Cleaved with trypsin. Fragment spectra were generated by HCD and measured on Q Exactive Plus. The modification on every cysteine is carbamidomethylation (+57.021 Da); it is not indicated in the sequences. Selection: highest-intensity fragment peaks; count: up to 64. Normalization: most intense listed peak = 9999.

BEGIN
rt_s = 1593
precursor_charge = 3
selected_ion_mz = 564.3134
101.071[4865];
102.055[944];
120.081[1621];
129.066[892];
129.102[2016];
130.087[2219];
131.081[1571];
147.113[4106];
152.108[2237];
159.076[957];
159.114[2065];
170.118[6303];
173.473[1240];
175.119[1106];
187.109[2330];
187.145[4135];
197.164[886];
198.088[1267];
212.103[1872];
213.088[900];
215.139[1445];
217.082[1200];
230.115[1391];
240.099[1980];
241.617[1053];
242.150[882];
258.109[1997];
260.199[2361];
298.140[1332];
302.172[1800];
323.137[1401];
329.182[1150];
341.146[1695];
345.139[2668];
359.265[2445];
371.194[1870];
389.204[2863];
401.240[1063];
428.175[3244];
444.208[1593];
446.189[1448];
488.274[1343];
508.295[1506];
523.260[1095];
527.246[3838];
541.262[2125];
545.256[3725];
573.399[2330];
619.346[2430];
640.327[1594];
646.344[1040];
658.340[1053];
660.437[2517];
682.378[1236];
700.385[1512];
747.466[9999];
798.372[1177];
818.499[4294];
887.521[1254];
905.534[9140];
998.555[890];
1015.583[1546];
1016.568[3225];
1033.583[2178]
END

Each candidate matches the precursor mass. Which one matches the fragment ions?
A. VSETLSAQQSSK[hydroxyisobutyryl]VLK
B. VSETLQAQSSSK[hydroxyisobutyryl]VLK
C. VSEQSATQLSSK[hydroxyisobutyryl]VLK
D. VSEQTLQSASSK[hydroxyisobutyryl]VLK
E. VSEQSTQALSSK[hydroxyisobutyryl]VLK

Answer: D
Tally of matched b and y ions: 7 for A, 9 for B, 8 for C, 13 for D and 8 for E.

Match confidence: strong
Fragment annotation:
747.47  y(6)
905.53  y(8)
101.07  Imm-Q
818.50  y(7)
187.15  internal TL-CO
147.11  y(1)
527.25  b(5)-H2O
545.26  b(5)
1016.57  y(9)-NH3
389.20  internal SSK[hydroxyisobutyryl]
345.14  internal SEQ
660.44  y(5)
359.27  y(3)
260.20  y(2)
187.11  b(2)
573.40  y(4)
130.09  y(1)-NH3
1033.58  y(9)
159.11  a(2)
129.10  y(1)-H2O
258.11  internal EQ
240.10  internal EQ-H2O
212.10  internal QT-H2O
371.19  internal SSK[hydroxyisobutyryl]-H2O
302.17  internal SK[hydroxyisobutyryl]
640.33  b(6)-H2O
444.21  b(4)
131.08  internal SA-CO
1015.58  y(9)-H2O
508.30  y(9)-H2O^2
446.19  internal SEQT
215.14  internal TL
230.12  internal QT
488.27  internal SSK[hydroxyisobutyryl]V
298.14  b(3)-H2O
887.52  y(8)-H2O
217.08  internal SE
329.18  internal LQS
401.24  y(7)-NH3^2
658.34  b(6)
159.08  internal SA
102.06  Imm-E
242.15  internal LQ